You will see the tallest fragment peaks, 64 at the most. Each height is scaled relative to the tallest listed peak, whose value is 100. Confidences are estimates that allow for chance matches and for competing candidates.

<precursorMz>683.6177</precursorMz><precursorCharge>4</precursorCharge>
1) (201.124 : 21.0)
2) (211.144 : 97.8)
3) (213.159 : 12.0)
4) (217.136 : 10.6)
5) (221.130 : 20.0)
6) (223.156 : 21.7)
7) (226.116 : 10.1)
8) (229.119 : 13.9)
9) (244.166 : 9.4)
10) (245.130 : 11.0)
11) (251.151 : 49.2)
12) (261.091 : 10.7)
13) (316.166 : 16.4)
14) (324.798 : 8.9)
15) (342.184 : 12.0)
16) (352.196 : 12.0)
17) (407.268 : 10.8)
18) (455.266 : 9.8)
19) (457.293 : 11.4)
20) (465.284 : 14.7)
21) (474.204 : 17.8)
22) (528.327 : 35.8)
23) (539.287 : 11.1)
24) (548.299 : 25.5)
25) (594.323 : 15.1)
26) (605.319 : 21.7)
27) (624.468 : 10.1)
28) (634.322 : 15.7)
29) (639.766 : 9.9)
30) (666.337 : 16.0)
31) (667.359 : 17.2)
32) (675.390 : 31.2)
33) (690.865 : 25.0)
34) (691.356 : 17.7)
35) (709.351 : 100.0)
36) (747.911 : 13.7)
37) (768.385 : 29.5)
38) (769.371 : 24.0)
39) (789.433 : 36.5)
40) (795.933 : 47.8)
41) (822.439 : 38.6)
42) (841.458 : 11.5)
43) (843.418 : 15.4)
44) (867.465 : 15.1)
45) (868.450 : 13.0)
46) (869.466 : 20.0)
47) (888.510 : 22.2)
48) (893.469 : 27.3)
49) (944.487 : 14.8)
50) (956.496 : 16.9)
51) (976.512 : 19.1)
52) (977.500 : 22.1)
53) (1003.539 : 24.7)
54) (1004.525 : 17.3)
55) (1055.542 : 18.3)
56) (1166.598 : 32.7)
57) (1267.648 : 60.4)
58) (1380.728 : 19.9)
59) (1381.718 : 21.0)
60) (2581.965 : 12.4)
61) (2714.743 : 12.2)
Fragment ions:
244.166  y2
457.293  y4
528.327  y5
675.390  y6
789.433  y7
888.510  y8
1003.539  y9
1166.598  y10
1267.648  y11
634.322  y11²⁺
1380.728  y12
690.865  y12²⁺
795.933  y14²⁺
869.466  y15²⁺
251.151  b2
352.196  b3
465.284  b4
594.323  b5
709.351  b6
822.439  b7
893.469  b8
976.512  b9-H2O
667.359  b12-H2O²⁺
223.156  a2
201.124  internal DL-CO
211.144  internal PL
229.119  internal DL
245.130  internal FP
Match: HLTLEDLATFPLITYDVNFAGRPK, 99%
Molecular formula: C127H195N31O36
Precursor error: +1.3 ppm
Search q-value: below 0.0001
Source protein: DNA-binding protein transcriptional dual regulator, O-acetyl-L-serine-binding protein (cysB, Q1LJI5)
Protein positions: 183-206
Precursor neutral mass: 2730.442 Da
Order not fixed by the main ion series: H1-L2, P11-L12, G21-R22, P23-K24

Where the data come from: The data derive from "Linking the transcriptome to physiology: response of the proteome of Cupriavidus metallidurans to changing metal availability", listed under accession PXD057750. Sample organism: Cupriavidus metallidurans CH34. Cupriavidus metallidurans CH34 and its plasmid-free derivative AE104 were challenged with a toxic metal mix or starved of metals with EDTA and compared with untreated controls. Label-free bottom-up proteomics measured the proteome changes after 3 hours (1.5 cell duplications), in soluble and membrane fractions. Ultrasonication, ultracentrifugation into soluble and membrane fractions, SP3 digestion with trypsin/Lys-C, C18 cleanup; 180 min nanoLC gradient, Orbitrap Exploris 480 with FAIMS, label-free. Sample conditions: medium: Tris-buffered mineral salt medium with sodium gluconate. The proteins had been digested by trypsin. Peptides were fragmented with HCD and the spectra were recorded on Orbitrap Exploris 480.